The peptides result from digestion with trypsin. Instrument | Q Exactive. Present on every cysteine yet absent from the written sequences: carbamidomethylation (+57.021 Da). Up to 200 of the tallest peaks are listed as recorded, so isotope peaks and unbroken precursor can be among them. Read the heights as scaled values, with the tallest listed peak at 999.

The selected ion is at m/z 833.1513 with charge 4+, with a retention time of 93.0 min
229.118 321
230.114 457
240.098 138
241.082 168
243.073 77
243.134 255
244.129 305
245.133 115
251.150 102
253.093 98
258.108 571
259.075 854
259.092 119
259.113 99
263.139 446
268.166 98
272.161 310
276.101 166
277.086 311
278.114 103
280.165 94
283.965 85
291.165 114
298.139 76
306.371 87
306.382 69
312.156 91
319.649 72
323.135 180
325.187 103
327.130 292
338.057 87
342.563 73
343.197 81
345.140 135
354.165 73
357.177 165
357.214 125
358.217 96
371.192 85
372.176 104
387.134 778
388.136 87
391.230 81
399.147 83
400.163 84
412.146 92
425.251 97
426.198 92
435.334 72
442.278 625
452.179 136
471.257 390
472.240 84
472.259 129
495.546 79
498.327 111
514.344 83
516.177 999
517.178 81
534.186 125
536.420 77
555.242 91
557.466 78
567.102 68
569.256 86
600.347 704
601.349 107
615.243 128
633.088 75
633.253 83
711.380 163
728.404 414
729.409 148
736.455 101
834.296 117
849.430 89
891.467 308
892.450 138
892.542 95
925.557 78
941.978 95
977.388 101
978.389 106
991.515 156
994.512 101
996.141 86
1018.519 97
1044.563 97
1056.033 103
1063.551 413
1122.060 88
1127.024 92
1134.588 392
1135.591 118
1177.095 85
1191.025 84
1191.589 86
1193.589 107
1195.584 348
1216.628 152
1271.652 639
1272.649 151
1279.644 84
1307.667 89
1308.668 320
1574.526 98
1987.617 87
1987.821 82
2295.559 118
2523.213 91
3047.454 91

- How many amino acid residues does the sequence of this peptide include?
  Residue count: 29.

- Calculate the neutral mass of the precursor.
  The m/z less the proton mass (1.00728), all multiplied by 4, is 3328.576 Da.

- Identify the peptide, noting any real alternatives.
  EM(ox)QEVDTQLEEVVFDHLHATAYQGTPLGR (0.99)

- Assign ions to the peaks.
  229.12: int. EV | 230.11: int. TQ | 240.10: int. QE-H2O | 241.08: int. EE-H2O | 243.13: int. LE | 244.13: int. ATA | 245.13: int. ATA 13C | 251.15: int. HL | 253.09: int. DH | 258.11: int. QE | 259.08: b2-H2O | 259.09: int. EE | 259.11: int. QE 13C | 268.17: int. PLG | 276.10: int. M(ox)Q | 277.09: b2 | 325.19: int. TQL-H2O | 327.13: int. DTQ-H2O | 343.20: int. TQL | 345.14: int. DTQ | 354.17: int. LEE-H2O | 357.18: int. QEV | 371.19: int. QLE | 372.18: int. LEE | 387.13: b3-H2O | 388.14: b3-H2O 13C | 400.16: int. FDH | 425.25: y4-NH3 | 442.28: y4 | 472.24: int. TQLE | 516.18: b4-H2O | 517.18: b4-H2O 13C | 534.19: b4 | 569.26: b5-CH4SO | 600.35: y6 | 601.35: y6 13C | 615.24: b5-H2O | 633.25: b5 | 711.38: y7-NH3 | 728.40: y7 | 729.41: y7 13C | 891.47: y8 | 892.45: y16++ | 941.98: y17++ | 977.39: b8 | 978.39: b8 13C | 991.52: y18++ | 1056.03: y19++ | 1063.55: y10 | 1134.59: y11 | 1135.59: y11 13C | 1177.10: y21++ | 1271.65: y12 | 1272.65: y12 13C